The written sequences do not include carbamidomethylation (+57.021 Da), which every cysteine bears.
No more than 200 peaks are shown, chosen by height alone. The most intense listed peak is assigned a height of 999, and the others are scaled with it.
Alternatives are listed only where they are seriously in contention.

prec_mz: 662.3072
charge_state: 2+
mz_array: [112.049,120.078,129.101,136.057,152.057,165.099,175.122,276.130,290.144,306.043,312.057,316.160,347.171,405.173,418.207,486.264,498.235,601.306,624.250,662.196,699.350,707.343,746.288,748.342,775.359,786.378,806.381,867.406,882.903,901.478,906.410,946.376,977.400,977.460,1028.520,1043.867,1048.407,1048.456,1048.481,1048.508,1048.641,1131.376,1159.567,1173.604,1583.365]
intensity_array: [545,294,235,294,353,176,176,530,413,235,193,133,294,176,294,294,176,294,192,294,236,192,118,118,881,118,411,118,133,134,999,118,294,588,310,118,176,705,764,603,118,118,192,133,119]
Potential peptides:
1. FQAAMLAADDDR, probability 99%
Calculated monoisotopic mass: 1322.5925 Da
Matched intensity: 35%
Bond coverage: 6 of 11
Organism: Escherichia coli
Observed mass: 1322.600 Da
Order taken from the database: F1-Q2, L6-D9, D11-R12
Fragment matches: imm(F) = 120.078, b2 = 276.130, y2 = 290.144, b3 = 347.171, y3 = 405.173, b4 = 418.207, y7 = 775.359, y8 = 906.410, y10 = 1048.481

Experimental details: Sample organism: Escherichia coli. Sample details: extract: phosphopeptide enrichment. The enzyme used for digestion was trypsin. Acquisition instrument: TripleTOF 5600.